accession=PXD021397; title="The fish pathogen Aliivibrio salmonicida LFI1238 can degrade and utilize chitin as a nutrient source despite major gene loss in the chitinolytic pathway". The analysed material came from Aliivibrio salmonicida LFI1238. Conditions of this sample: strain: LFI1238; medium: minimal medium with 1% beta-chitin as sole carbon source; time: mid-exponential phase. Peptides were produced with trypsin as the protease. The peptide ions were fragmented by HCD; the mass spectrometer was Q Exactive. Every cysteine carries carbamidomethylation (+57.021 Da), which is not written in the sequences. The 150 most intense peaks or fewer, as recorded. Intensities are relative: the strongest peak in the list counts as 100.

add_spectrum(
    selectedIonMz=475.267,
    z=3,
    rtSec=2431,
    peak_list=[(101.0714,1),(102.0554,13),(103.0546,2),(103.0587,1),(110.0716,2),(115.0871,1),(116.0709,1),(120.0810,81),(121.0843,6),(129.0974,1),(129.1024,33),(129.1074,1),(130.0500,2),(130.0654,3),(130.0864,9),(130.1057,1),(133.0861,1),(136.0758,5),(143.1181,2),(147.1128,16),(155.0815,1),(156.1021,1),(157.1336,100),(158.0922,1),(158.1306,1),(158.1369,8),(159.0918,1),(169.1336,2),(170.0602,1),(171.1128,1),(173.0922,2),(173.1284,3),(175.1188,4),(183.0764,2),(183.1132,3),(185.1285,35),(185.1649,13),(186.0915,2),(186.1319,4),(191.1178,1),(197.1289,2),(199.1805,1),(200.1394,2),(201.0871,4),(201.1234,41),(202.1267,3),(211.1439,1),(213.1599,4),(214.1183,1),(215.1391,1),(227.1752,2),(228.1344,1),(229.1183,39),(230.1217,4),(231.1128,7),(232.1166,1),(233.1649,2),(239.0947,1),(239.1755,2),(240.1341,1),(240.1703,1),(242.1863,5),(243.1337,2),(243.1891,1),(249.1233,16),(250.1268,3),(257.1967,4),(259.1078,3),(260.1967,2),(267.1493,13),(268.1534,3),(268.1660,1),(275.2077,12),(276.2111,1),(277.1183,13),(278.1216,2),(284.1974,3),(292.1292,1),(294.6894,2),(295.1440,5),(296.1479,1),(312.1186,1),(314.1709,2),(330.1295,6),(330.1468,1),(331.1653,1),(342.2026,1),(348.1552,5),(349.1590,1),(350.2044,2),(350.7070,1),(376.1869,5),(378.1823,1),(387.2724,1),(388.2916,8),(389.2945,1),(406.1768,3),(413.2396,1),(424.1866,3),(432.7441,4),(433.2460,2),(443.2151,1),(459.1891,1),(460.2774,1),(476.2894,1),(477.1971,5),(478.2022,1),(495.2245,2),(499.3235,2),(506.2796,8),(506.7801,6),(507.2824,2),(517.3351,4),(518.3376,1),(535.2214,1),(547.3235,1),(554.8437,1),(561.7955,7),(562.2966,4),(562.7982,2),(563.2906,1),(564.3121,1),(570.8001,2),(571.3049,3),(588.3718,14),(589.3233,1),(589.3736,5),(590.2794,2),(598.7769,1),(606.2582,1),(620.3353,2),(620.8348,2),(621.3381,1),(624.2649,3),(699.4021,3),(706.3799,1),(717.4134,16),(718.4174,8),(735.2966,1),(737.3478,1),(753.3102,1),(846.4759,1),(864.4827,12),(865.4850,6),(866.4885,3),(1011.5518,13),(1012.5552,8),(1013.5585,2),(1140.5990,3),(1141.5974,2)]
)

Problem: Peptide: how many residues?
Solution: 12 amino acid residues.

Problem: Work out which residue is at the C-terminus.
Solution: That is lysine (K).

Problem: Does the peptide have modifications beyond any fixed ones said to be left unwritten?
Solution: No, there is none to report.

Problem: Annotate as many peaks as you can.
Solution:
y1 147.11
y2 275.21
y3 388.29
y4 517.34
y5 588.37
y5^2 294.69
y6 717.41
y7 864.48
y7^2 432.74
y8 1011.55
y8^2 506.28
y9 1140.60
y9^2 570.80
y10^2 620.34
b2 185.13
b3 284.20
b4 413.24
y1-18 129.10
y1-17 130.09
y2-18 257.20
y4-18 499.32
y6-18 699.40
y6-18^2 350.20
y7-18 846.48
y9-18^2 561.80
a2 157.13
internal EA-28 173.09
internal EA-18 183.08
internal LV-28 185.16
internal EA 201.09
internal VE-28 201.12
internal LV 213.16
internal EI-28 215.14
internal VE 229.12
internal IK 242.19
internal EI 243.13
internal EF-28 249.12
internal EF-18 259.11
internal FF-28 267.15
internal EF 277.12
internal FF 295.14
internal EAE-18 312.12
internal AEI 314.17
internal EAE 330.13
internal FEA-18 330.15
internal LVE 342.20
internal FEA 348.16
internal VEF 376.19
internal EFF-18 406.18
internal EFF 424.19
internal EAEI 443.22
internal FEAE 477.20
internal FFEA 495.22
imm(E) 102.06
imm(F) 120.08
imm(E) iso1 103.06
imm(F) iso1 121.08
a2 iso1 158.14
b2 iso1 186.13
internal VE-28 iso1 202.13
internal VE iso1 230.12
internal IK iso1 243.19
internal EF-28 iso1 250.13
internal FF-28 iso1 268.15
y2 iso1 276.21
internal EF iso1 278.12
internal FF iso1 296.15
internal FEA iso1 349.16
y6-18^2 iso1 350.71
y3 iso1 389.29
y7^2 iso1 433.25
internal FEAE iso1 478.20
y8^2 iso1 506.78
y8^2 iso2 507.28
y4 iso1 518.34
y9-18^2 iso1 562.30
y9-18^2 iso2 562.80
y9^2 iso1 571.30
y5 iso1 589.37
y10^2 iso1 620.83
y10^2 iso2 621.34
y6 iso1 718.42
y7 iso1 865.49
y7 iso2 866.49
y8 iso1 1012.56
y8 iso2 1013.56
y9 iso1 1141.60

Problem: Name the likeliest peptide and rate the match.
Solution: ALVEFFEAEIKK, probability 0.99